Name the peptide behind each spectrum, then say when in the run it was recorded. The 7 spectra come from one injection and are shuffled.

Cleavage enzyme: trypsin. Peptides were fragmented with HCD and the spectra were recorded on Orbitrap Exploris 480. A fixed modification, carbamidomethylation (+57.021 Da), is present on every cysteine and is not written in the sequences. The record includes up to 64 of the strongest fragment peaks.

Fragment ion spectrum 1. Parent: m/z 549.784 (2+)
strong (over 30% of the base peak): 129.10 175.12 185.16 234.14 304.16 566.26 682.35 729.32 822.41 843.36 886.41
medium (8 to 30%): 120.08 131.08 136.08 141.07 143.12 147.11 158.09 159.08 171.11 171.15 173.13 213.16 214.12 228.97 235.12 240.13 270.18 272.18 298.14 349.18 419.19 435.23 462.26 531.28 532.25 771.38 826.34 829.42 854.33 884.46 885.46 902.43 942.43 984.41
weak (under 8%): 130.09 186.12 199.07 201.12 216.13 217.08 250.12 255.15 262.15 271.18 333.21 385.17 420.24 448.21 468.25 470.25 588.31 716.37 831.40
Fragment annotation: 175.12 y1+ +R, 262.15 y2+ +S, 349.18 y3+ +S, 462.26 y4+ +L, 682.35 y6+ +GY, 886.41 y8+ +GM[+15.9949], 213.16 b2+ +VI, 270.18 b3+ +G, 158.09 y1-NH3+, 304.16 y5-H2O++, 822.41 y8-CH4SO+, 185.16 a2+, 136.08 imm(Y)
Matches:
1. VIGM[+15.9949]GYLSSR: confident
tR = 32.5 min

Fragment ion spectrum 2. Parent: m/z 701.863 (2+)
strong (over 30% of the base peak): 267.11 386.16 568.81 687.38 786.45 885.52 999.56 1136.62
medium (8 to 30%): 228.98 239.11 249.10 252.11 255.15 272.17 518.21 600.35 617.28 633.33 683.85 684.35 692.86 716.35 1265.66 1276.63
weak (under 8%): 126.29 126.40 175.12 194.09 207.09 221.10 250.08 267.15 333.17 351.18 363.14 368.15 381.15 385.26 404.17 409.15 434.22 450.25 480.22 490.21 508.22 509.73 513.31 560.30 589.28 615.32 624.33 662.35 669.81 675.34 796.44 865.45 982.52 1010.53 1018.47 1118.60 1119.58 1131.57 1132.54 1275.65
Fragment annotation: 175.12 y1+ +R, 272.17 y2+ +P, 385.26 y3+ +I, 513.31 y4+ +Q, 600.35 y5+ +S, 687.38 y6+ +S, 786.45 y7+ +V, 885.52 y8+ +V, 999.56 y9+ +N, 1136.62 y10+ +H, 568.81 y10++, 1265.66 y11+ +E, 633.33 y11++, 267.11 b2+ +HE, 404.17 b3+ +H, 518.21 b4+ +N, 617.28 b5+ +V, 716.35 b6+ +V, 1018.47 b9+ +SSQ, 509.73 b9++, 1131.57 b10+ +I, 255.15 y2-NH3+, 982.52 y9-NH3+, 1118.60 y10-H2O+, 1119.58 y10-NH3+, 560.30 y10-NH3++, 624.33 y11-H2O++, 249.10 b2-H2O+, 386.16 b3-H2O+, 239.11 a2+, 490.21 a4+, 692.86 parent-H2O++, 252.11 HN internal, 351.18 HNV internal, 363.14 EHN-H2O internal, 381.15 EHN internal, 450.25 HNVV internal, 480.22 EHNV internal
Matches:
1. HEHNVVSSQIPR: confident
tR = 20.6 min

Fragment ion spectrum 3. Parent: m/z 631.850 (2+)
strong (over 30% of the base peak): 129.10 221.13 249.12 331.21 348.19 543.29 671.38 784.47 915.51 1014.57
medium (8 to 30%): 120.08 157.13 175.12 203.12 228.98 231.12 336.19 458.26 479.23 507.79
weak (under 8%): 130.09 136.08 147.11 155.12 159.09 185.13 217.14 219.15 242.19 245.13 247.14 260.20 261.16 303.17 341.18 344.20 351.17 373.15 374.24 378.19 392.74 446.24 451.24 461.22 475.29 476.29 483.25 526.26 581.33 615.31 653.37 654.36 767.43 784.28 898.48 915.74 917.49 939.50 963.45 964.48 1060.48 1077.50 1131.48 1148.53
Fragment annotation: 175.12 y1+ +R, 331.21 y3+ +GV, 446.24 y4+ +D, 543.29 y5+ +P, 671.38 y6+ +K, 336.19 y6++, 784.47 y7+ +I, 392.74 y7++, 915.51 y8+ +M, 458.26 y8++, 1014.57 y9+ +V, 507.79 y9++, 581.33 y10++ +F, 249.12 b2+ +TF, 348.19 b3+ +V, 479.23 b4+ +M, 526.26 y5-NH3+, 654.36 y6-NH3+, 898.48 y8-NH3+, 231.12 b2-H2O+, 461.22 b4-H2O+, 221.13 a2+, 451.24 a4+, 217.14 MI-CO internal, 219.15 FV-CO internal, 242.19 IK internal, 245.13 MI internal, 247.14 FV internal, 341.18 KPD internal, 344.20 VMI internal, 378.19 FVM internal, 120.08 imm(F)
Matches:
1. TFVMIKPDGVR: confident
tR = 36.5 min

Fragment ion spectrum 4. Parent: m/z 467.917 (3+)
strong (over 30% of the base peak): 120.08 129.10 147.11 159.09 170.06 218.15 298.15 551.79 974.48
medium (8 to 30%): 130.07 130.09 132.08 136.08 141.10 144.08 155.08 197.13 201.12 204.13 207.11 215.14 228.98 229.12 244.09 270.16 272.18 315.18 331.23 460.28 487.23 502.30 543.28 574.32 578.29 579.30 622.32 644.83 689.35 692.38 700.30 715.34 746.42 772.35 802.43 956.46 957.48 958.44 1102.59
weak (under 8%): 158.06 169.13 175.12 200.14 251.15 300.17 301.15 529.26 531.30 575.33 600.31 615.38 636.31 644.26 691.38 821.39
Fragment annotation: 147.11 y1+ +K, 218.15 y2+ +A, 331.23 y3+ +L, 460.28 y4+ +E, 574.32 y5+ +N, 689.35 y6+ +D, 802.43 y7+ +L, 974.48 y9+ +GD, 1102.59 y10+ +K, 551.79 y10++, 644.83 y11++ +W, 300.17 b2+ +IW, 600.31 b5+ +KGD, 129.10 y1-H2O+, 130.09 y1-NH3+, 200.14 y2-H2O+, 201.12 y2-NH3+, 956.46 y9-H2O+, 543.28 y10-NH3++, 636.31 y11-NH3++, 272.18 a2+, 229.12 DL internal, 244.09 NE internal, 301.15 KGD internal, 315.18 WK internal, 487.23 WKGD internal, 159.09 imm(W)
Matches:
1. IWKGDLDNELAK: confident
tR = 35.2 min

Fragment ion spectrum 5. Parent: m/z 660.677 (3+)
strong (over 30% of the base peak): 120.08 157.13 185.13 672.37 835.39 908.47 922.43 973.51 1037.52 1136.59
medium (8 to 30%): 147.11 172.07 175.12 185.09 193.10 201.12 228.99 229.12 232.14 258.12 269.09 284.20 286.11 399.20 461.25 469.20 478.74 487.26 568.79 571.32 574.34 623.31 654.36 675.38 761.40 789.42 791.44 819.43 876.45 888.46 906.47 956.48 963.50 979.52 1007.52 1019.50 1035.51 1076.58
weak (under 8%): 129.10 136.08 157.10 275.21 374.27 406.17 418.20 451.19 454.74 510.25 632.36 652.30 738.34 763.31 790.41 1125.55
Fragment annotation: 175.12 y1+ +R, 461.25 y4+ +SQA, 574.34 y5+ +L, 675.38 y6+ +T, 789.42 y7+ +N, 876.45 y8+ +S, 973.51 y9+ +P, 487.26 y9++, 672.37 b6+, 819.43 b7+ +F, 906.47 b8+ +S, 1007.52 b9+ +T, 956.48 y9-NH3+, 478.74 y9-NH3++, 120.08 b2-NH3++, 654.36 b6-H2O+, 888.46 b8-H2O+, 791.44 a7+, 979.52 a9+
Matches:
1. RVISESFSTPSNTLSQAR: confident
Likely also present: NGNLSPDEYVGR/2 at m/z 660.81, with 172.07 b2+, 232.14 y2+, 286.11 b3+, 399.20 b4+, 623.31 y5+, 738.34 y6+, 835.39 y7+, 922.43 y8+, 1035.51 y9+
tR = 33.4 min

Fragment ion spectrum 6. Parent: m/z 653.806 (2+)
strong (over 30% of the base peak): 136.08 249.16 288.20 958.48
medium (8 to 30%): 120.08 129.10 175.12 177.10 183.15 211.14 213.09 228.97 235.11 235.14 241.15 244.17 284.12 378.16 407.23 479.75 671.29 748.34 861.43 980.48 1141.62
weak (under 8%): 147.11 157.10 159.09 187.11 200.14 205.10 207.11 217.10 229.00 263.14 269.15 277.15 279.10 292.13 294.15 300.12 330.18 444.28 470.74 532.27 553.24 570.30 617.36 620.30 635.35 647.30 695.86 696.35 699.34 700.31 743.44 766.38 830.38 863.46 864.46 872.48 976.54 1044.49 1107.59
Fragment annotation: 147.11 y1+ +K, 294.15 y2+ +M[+15.9949], 407.23 y3+ +L, 570.30 y4+ +Y, 699.34 y5+ +E, 830.38 y6+ +M, 1044.49 y8+ +DV, 263.14 b2+ +VY, 378.16 b3+ +D, 129.10 y1-H2O+, 766.38 y6-CH4SO+, 980.48 y8-CH4SO+, 235.14 a2+, 136.08 imm(Y)
Matches:
1. VYDVMEYLM[+15.9949]K: confident
tR = 59.3 min

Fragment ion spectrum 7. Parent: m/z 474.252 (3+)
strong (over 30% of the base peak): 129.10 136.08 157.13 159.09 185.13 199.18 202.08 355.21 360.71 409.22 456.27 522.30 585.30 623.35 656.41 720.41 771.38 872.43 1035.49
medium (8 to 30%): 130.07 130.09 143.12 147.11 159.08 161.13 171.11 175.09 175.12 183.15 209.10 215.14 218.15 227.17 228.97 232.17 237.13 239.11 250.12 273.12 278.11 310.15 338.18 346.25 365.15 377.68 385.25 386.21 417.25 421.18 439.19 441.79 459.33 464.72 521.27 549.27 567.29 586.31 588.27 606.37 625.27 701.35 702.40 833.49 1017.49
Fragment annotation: 175.12 y1+ +R, 338.18 y2+ +Y, 409.22 y3+ +A, 522.30 y4+ +L, 623.35 y5+ +T, 720.41 y6+ +P, 360.71 y6++, 701.35 b6+, 702.40 y6-H2O+, 136.08 imm(Y)
Matches:
1. IKSEQDPTLAYR: confident
tR = 25.7 min